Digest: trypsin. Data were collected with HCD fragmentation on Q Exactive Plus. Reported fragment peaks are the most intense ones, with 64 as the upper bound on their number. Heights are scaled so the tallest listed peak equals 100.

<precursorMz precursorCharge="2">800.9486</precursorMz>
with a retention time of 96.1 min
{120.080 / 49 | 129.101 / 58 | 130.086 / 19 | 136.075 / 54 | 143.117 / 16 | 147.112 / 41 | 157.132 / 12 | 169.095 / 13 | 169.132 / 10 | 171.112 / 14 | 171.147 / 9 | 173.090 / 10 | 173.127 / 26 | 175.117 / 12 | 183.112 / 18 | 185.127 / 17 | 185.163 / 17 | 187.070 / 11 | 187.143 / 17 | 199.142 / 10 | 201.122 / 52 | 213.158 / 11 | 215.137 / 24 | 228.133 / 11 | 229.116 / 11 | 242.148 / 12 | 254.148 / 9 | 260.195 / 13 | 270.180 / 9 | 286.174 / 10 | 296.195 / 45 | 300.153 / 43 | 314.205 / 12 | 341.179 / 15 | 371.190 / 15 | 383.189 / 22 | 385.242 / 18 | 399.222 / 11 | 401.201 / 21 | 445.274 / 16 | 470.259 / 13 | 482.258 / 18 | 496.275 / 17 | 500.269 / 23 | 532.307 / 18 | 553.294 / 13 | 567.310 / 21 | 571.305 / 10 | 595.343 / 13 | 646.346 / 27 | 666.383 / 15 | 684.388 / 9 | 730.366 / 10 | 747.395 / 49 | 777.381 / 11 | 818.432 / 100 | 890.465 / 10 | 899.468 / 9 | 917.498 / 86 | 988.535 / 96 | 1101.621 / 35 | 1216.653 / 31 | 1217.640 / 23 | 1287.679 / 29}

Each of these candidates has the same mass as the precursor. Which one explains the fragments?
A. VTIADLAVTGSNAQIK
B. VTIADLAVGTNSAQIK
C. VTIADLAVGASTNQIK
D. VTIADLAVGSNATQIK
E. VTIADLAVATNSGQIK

E, that is, VTIADLAVATNSGQIK. The b and y ion matches total 13 for A, 13 for B, 13 for C, 13 for D and 17 for E.

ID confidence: high, 99%
Interpreted peaks: {"129.10": "y1-H2O", "130.09": "y1-NH3", "143.12": "internal-AV-CO", "147.11": "y1", "157.13": "internal-IA-CO", "171.11": "internal-AV", "173.09": "internal-AT", "173.13": "a2", "183.11": "b2-H2O", "185.13": "internal-IA", "187.07": "internal-AD", "187.14": "internal-TI-CO", "201.12": "b2", "215.14": "internal-TI", "229.12": "internal-DL", "242.15": "internal-QI", "260.20": "y2", "286.17": "internal-TIA", "296.20": "b3-H2O", "300.15": "internal-IAD", "314.21": "b3", "371.19": "internal-ADLA", "385.24": "b4", "399.22": "internal-DLAV", "401.20": "internal-TIAD", "445.27": "y4", "482.26": "b5-H2O", "500.27": "b5", "532.31": "y5", "595.34": "b6-H2O", "646.35": "y6", "666.38": "b7-H2O", "684.39": "b7", "730.37": "y7-NH3", "747.40": "y7", "818.43": "y8", "917.50": "y9", "988.54": "y10", "1101.62": "y11", "1216.65": "y12", "1287.68": "y13"}